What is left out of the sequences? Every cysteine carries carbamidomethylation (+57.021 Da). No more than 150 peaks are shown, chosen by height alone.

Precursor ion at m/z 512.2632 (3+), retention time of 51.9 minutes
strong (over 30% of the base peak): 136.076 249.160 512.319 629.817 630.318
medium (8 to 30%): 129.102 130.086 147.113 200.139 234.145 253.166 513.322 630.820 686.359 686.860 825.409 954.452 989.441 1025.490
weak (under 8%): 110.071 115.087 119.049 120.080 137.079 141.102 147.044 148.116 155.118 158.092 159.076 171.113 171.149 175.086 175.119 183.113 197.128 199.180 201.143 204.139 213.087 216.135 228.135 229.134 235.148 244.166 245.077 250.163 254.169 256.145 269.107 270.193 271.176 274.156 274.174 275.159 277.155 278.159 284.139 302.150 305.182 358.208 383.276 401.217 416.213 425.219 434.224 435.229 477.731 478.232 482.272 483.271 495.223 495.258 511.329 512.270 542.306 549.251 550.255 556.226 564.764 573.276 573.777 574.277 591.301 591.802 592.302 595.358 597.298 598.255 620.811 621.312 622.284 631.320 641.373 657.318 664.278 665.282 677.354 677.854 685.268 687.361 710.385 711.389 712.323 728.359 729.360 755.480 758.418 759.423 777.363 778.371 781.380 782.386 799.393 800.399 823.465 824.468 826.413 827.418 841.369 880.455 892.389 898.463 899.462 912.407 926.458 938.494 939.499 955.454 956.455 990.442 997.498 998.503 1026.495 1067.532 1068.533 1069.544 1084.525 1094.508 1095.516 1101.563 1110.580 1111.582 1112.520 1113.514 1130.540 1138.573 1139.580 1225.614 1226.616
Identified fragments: 136.08 is Imm-Y; 629.82 is y(11)++; 249.16 is a(2); 630.32 is y(11)++ isotope; 686.36 is y(12)++; 234.15 is y(2); 147.11 is y(1); 129.10 is y(1)-H2O; 686.86 is y(12)++ isotope; 630.82 is y(11)++ 2nd isotope; 130.09 is y(1)-NH3; 989.44 is y(9); 137.08 is Imm-Y isotope; 305.18 is y(3); 549.25 is y(5); 434.22 is y(4); 216.14 is y(2)-H2O; 250.16 is a(2) isotope; 482.27 is int IRPD; 277.16 is b(2); 687.36 is y(12)++ 2nd isotope; 270.19 is int IR; 621.31 is y(11)-H2O++ isotope; 573.28 is y(10)++; 758.42 is b(6); 664.28 is y(6); 777.36 is y(7); 620.81 is y(11)-H2O++; 990.44 is y(9) isotope; 416.21 is y(4)-H2O; 556.23 is int PDLDD; 383.28 is int IIR; 573.78 is y(10)++ isotope; 677.35 is y(12)-H2O++; 495.22 is y(9)++; 1084.53 is b(9)-NH3; 677.85 is y(12)-H2O++ isotope; 564.76 is y(10)-NH3++; 235.15 is y(2) isotope; 550.26 is y(5) isotope; 435.23 is y(4) isotope; 631.32 is y(11)++ 3rd isotope; 213.09 is int PD; 148.12 is y(1) isotope; 778.37 is y(7) isotope; 278.16 is b(2) isotope; 685.27 is int PDLDDE; 483.27 is int IRPD isotope; 245.08 is int DE; 574.28 is y(10)++ 2nd isotope; 665.28 is y(6) isotope; 892.39 is y(8); 159.08 is int AS; 759.42 is b(6) isotope; 1101.56 is b(9)
Call: YIIRPDLDDEASK
Reliability: secure
Theoretical neutral mass: 1533.7675 Da
Mass error: +0.2 ppm
Share of listed intensity explained: 58%
Bond coverage: 12 of 12
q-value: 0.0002
Organism: Dehalobacter restrictus
Measured neutral mass: 1533.768 Da
Order not fixed by the main ion series: none

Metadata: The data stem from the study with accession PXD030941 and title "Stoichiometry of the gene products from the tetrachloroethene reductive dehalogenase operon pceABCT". Sample species: Dehalobacter restrictus. The digestion used trypsin. Fragmentation by HCD; spectra measured on Orbitrap Exploris 480.